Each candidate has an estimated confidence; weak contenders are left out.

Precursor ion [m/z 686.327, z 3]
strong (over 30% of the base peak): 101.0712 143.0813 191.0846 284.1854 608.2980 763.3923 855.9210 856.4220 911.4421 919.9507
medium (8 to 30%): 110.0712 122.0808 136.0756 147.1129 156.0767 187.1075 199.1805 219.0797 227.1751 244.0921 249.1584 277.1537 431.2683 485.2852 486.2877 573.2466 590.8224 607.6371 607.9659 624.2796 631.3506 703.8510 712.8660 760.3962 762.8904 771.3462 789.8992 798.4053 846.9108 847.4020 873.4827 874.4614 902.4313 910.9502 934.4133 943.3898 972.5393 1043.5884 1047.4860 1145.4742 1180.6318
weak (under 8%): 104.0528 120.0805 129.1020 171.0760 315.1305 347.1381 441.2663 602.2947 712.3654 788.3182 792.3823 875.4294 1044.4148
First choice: SMQDATQDHAVLEAERQK - firm, 99%
Molecular formula: C83H137N27O32S
Calculated mass: 2055.9644 Da
Intensity explained: 57%
From protein: Cingulin (CGN, Q9P2M7)
Location: 532-549
Organism: Homo sapiens
Stretches of unproven order: S1-M2, Q7-D8, A14-E15, R16-Q17
Explained peaks:
191.08 → a2
856.42 → y15++ 13C
911.44 → y16-NH3++
855.92 → y15++
919.95 → y16++
763.39 → y13++ 13C
101.07 → imm. Q
762.89 → y13++
798.41 → y14++
873.48 → y7
219.08 → b2
110.07 → imm. H
1043.59 → y9
847.40 → y15-NH3++
631.35 → y5
590.82 → y10++
972.54 → y8
910.95 → y16-H2O++
244.09 → QD internal
760.40 → y6
789.90 → y14-NH3++
431.27 → y3
1180.63 → y10
846.91 → y15-H2O++
703.85 → y12-NH3++
147.11 → y1
129.10 → y1-H2O
104.05 → imm. M
347.14 → b3
712.37 → y12++
315.13 → QDA internal

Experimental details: Derived from Homo sapiens. The sample: method: Q Exactive, LC-MS/MS. Digest: trypsin. Fragmentation | HCD.